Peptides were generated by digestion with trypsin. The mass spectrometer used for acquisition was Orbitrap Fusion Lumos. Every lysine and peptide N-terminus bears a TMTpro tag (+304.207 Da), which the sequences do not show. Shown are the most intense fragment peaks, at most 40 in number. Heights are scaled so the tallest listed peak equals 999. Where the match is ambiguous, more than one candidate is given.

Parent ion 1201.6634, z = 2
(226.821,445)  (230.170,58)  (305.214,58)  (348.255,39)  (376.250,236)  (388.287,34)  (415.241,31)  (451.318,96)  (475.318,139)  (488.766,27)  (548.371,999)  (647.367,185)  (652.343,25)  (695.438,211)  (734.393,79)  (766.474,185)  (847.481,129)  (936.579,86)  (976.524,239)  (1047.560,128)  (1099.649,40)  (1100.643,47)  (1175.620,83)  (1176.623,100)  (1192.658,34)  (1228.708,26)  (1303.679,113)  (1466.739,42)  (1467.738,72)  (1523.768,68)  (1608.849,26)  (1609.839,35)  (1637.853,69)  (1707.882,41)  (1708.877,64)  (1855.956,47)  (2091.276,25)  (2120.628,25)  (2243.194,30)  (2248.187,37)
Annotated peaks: 451.32 -> y1 +K, 548.37 -> y2 +P, 695.44 -> y3 +F, 766.47 -> y4 +A, 936.58 -> y6 +GI, 1099.65 -> y7 +Y, 376.25 -> b1 +A, 475.32 -> b2 +V, 647.37 -> b4 +GD, 734.39 -> b5 +S, 847.48 -> b6 +L, 976.52 -> b7 +E, 1047.56 -> b8 +A, 1175.62 -> b9 +Q, 1303.68 -> b10 +Q, 1466.74 -> b11 +Y, 1523.77 -> b12 +G, 1707.88 -> b14 +IA, 348.26 -> a1, 1192.66 -> parent-H2O++, 305.21 -> tag ion, 1100.64 -> y7 iso1, 1176.62 -> b9 iso1, 1467.74 -> b11 iso1, 1708.88 -> b14 iso1
Peptide candidates: {"AVGDSLEAQQYGIAFPK": "very strong, 99%"}
Formula: C97[13C]14H174N22[15N]4O32
Precursor mass error: -0.7 ppm
Cleavages seen: 15 of 16
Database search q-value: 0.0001
Precursor neutral mass: 2401.312 Da
Order not shown by the fragments: G3-D4